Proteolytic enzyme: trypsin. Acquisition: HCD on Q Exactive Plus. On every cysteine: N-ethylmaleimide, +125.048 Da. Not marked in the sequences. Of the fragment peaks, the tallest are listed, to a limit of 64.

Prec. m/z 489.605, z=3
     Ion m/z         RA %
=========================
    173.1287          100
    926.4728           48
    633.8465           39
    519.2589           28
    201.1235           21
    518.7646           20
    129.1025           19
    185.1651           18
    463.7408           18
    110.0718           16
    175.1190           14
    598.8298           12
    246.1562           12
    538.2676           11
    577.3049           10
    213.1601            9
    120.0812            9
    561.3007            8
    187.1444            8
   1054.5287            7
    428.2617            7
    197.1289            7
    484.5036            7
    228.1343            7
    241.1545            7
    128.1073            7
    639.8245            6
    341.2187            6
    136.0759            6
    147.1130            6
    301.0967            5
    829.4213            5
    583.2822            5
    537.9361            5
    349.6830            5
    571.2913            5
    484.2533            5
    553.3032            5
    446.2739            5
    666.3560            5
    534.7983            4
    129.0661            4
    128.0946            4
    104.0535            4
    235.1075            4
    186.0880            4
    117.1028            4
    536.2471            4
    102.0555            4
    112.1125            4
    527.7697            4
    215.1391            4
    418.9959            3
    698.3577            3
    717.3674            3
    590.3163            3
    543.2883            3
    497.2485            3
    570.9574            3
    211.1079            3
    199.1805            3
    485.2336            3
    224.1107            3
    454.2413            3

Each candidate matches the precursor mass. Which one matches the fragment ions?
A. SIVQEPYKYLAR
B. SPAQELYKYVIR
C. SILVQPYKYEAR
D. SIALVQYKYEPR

The answer is C, SILVQPYKYEAR.

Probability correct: 99%
Peak labels: 102.0555: imm E; 136.0759: imm Y; 173.1287: a2; 175.1190: y1; 185.1651: int LV-CO; 201.1235: b2; 213.1601: int LV; 228.1343: int VQ; 246.1562: y2; 341.2187: int LVQ; 463.7408: y7 2+; 518.7646: y8-H2O 2+; 519.2589: y8-NH3 2+; 527.7697: y8 2+; 538.2676: y4; 577.3049: y9 2+; 633.8465: y10 2+; 666.3560: y5; 829.4213: y6; 926.4728: y7; 1054.5287: y8